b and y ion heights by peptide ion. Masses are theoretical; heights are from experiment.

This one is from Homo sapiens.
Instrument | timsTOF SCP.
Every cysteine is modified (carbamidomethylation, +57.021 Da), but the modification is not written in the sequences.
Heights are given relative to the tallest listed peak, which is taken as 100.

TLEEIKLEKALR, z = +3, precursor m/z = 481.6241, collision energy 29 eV
359.240(100) [y3]
857.557(93) [y7]
671.409(75) [y11++]
614.867(63) [y10++]
414.247(62) [b7++]
288.203(58) [y2]
473.224(58) [b4]
485.824(56) [y8++]
487.335(46) [y4]
550.345(45) [y9++]
429.282(40) [y7++]
729.462(40) [y6]
616.378(38) [y5]
586.308(17) [b5]
344.182(8) [b3]

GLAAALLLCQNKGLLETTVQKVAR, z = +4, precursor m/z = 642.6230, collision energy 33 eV
601.378(100) [y5]
721.938(61) [y13++]
778.960(52) [y14++]
242.150(48) [b3]
473.319(47) [y4]
572.838(46) [y10++]
497.308(44) [b6]
313.187(42) [b4]
902.542(40) [y8]
345.224(38) [y3]
451.775(38) [y8++]
979.546(38) [y17++]
1036.088(38) [y18++]
923.004(37) [y16++]
246.156(36) [y2]
384.224(34) [b5]
629.380(32) [y11++]
842.989(32) [y15++]
1144.668(31) [y10]
700.446(29) [y6]
883.995(29) [b17++]
657.891(28) [y12++]
1125.609(26) [b11]
801.494(23) [y7]
610.392(21) [b7]
712.408(19) [b14++]
1092.630(18) [y19++]
516.296(14) [y9++]
1257.753(12) [y11]
1031.584(5) [y9]

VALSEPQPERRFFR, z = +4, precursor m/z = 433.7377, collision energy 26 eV
616.836(100) [y9++]
504.280(85) [y7++]
322.187(67) [y2]
391.233(66) [y5++]
725.383(63) [b7]
625.357(54) [y4]
469.256(47) [y3]
781.458(44) [y5]
781.415(27) [y12++]
724.873(23) [y11++]

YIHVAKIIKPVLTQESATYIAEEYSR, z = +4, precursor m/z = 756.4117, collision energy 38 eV
414.214(100) [b3]
754.337(91) [y6]
554.257(57) [y4]
683.299(52) [y5]
377.672(47) [y6++]
413.253(46) [b7++]
425.214(45) [y3]
867.421(42) [y7]
513.282(38) [b4]
738.969(34) [b13++]
533.842(33) [b9++]
946.554(30) [b17++]
582.369(29) [b10++]
434.214(27) [y7++]
1066.677(26) [b9]
938.582(24) [b8]
997.078(24) [b18++]
688.445(24) [b12++]
631.903(23) [b11++]
712.414(22) [b6]
1030.484(22) [y8]
584.319(20) [b5]
802.998(17) [b14++]
825.498(16) [b7]
1170.670(12) [b21++]
1202.569(10) [y10]
930.455(9) [y16++]
1078.609(9) [b19++]
1131.532(9) [y9]
911.035(4) [b16++]

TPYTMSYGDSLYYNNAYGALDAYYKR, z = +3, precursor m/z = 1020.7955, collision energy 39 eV
700.378(100) [y5]
463.219(73) [b4]
528.777(63) [y9++]
350.692(52) [y5++]
610.309(48) [y10++]
645.828(48) [y11++]
815.405(34) [y6]
844.355(34) [b7]
1056.547(31) [y9]
594.259(28) [b5]
1290.648(27) [y11]
928.489(22) [y7]
999.526(22) [y8]
362.171(16) [b3]
1216.519(15) [b11]
629.341(6) [y4]